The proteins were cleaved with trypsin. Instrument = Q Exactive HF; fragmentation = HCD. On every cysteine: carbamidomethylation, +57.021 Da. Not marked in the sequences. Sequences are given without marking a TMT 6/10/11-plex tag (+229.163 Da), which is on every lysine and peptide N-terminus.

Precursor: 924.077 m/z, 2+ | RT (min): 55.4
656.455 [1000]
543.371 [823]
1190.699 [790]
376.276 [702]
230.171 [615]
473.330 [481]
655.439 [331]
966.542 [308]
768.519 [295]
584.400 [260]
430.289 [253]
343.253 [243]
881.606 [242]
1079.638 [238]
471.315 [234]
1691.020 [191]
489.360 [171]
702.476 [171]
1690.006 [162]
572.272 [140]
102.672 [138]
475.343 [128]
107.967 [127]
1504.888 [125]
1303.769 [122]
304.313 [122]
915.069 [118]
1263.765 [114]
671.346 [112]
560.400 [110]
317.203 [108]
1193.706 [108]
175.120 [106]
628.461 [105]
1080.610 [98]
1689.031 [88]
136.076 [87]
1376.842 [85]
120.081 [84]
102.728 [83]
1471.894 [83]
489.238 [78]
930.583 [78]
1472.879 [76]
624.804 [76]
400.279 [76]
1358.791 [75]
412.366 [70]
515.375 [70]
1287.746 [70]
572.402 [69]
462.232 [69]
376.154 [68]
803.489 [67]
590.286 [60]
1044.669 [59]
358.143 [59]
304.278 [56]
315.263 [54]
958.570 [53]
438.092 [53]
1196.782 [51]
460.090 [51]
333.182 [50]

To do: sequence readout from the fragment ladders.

The 2+ precursor ion, m/z 924.077, has neutral mass 1846.139 Da.

Here is the y series, read from the C-terminus and starting from water plus a proton (19.018):
y1 376.276: +357.258 = K(+229.16)
y2 489.360: +113.084 = L/I
y3 560.400: +71.040 = A
y5 803.489: +243.089 = a gap that fits D + Q, or E + N, or G + W (order open)
y6 966.542: +163.053 = Y
y7 1079.638: +113.096 = L/I
y9 1263.765: +184.127 = a gap that fits A + L/I (order open)
y10 1376.842: +113.077 = L/I
y(n) 1504.888: +128.046 = a gap that fits Q, or A + G (order open)
Final y -> MH+: 342.26 = L/I with the terminal +229.16

We read the b series from the N-terminus, starting from a proton (1.007):
b1 343.253: +342.246 = L/I with the terminal +229.16
b2 400.279: +57.026 = G
b3 471.315: +71.036 = A
b4 584.400: +113.085 = L/I
b5 655.439: +71.039 = A
b6 768.519: +113.080 = L/I
b7 881.606: +113.087 = L/I
b8 1044.669: +163.063 = Y
b10 1287.746: +243.077 = a gap that fits D + Q, or E + N (order open)
b11 1358.791: +71.045 = A
b12 1471.894: +113.103 = L/I
How far from the last b ion to MH+ minus water? 357.24 = K(+229.16)

The steps fix LGALALLY[243.077 Da]ALK, where a mass stands for residues that they leave open. Mass does not tell L from I, so L stands for either.

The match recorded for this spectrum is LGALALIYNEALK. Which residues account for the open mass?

The gap of 243.077 is NE, calculated 243.086.
Total: 1846.133 Da calculated, 1846.139 Da from the precursor.

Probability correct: 99%
Annotated peaks: 136.076 immonium Y; 230.171 tag ion; 315.263 a1; 343.253 b1; 376.276 y1; 400.279 b2; 471.315 b3; 489.360 y2; 543.371 y3-17; 560.400 y3; 584.400 b4; 655.439 b5; 768.519 b6; 803.489 y5; 881.606 b7; 915.069 p-18^2+; 966.542 y6; 1044.669 b8; 1079.638 y7; 1263.765 y9; 1287.746 b10; 1358.791 b11; 1376.842 y10; 1471.894 b12; 1504.888 y12